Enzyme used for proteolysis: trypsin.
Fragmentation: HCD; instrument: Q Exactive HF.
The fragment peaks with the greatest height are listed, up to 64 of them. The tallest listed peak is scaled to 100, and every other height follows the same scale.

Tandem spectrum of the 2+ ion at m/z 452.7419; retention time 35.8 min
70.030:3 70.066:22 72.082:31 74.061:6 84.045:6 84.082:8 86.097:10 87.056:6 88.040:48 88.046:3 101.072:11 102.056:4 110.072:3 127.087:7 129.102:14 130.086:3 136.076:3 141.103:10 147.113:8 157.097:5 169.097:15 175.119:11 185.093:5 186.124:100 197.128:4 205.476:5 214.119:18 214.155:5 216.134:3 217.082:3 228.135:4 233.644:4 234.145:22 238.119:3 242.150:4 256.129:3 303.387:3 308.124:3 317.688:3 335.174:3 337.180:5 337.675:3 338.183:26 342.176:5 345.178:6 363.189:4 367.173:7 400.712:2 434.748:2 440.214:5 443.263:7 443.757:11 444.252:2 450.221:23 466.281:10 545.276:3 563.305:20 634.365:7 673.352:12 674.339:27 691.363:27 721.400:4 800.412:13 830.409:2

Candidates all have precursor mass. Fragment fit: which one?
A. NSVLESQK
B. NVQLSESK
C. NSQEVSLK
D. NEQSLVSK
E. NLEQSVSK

B
For the b and y ions, the match counts are 1 for A, 8 for B, 1 for C, 2 for D and 3 for E.

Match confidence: very high
Fragment matches:
72.082  imm(V)
84.045  imm(E-H2O)
84.082  imm(K-NH3)
86.097  imm(L/I)
87.056  a1
101.072  imm(Q)
102.056  imm(E)
129.102  y1-H2O
130.086  y1-NH3
147.113  y1
186.124  a2
214.119  b2
214.155  int QL-CO
216.134  y2-H2O
217.082  int SE
228.135  int VQ
234.145  y2
242.150  int QL
337.180  y6-H2O++
337.675  y6-NH3++
342.176  b3
345.178  y3-H2O
363.189  y3
450.221  y4
563.305  y5
673.352  y6-H2O
674.339  y6-NH3
691.363  y6